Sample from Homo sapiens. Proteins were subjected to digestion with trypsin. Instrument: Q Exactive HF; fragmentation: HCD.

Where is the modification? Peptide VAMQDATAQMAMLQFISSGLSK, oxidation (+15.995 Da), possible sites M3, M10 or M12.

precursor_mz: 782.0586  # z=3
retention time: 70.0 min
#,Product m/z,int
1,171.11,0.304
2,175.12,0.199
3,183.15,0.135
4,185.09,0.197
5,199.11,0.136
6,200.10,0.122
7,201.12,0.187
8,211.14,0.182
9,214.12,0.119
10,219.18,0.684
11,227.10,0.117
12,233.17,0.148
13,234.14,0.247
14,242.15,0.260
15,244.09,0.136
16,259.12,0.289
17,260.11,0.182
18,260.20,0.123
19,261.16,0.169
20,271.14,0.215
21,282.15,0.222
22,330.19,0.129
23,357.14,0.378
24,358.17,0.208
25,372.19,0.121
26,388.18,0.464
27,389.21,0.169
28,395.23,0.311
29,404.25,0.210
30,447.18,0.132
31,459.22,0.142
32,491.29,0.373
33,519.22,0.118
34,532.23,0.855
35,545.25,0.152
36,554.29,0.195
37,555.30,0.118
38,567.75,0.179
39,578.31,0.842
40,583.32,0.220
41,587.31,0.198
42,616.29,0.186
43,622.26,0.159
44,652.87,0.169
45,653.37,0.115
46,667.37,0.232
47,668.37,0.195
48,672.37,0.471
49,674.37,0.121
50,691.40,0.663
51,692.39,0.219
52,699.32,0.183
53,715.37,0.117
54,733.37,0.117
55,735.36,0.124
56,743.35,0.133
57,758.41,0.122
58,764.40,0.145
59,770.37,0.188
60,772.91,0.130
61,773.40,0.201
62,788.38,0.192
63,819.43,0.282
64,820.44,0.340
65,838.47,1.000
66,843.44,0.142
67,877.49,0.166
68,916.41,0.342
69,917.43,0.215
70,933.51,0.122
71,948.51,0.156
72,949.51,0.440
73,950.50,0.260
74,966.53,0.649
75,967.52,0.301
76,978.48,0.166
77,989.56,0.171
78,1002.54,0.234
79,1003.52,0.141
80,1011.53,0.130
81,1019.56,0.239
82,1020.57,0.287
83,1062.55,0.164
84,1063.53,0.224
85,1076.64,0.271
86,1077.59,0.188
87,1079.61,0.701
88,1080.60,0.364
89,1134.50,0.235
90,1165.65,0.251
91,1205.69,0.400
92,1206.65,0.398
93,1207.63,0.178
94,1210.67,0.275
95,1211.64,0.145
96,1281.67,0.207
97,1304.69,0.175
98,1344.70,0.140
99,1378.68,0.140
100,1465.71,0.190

Site assignment: M10 (VAMQDATAQM(+15.99)AMLQFISSGLSK). The fragment evidence, b11 at 1134.50, y11 at 1210.67 and y12 at 1281.67, agrees with M10 but not with M12. Putting the modification on M10 matches b5 at 545.25, b6 at 616.29 and b9 at 916.41; putting it on M3 does not.

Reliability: 0.99
Fragment ions:
mz,ion
171.11,b2
234.14,y2
404.25,y4
491.29,y5
545.25,b5
578.31,y6
616.29,b6
674.37,y7-17
691.40,y7
699.32,b7-18
770.37,y14-17^2
838.47,y8
916.41,b9
948.51,y9-18
949.51,y9-17
966.53,y9
1079.61,y10
1134.50,b11
1210.67,y11
1281.67,y12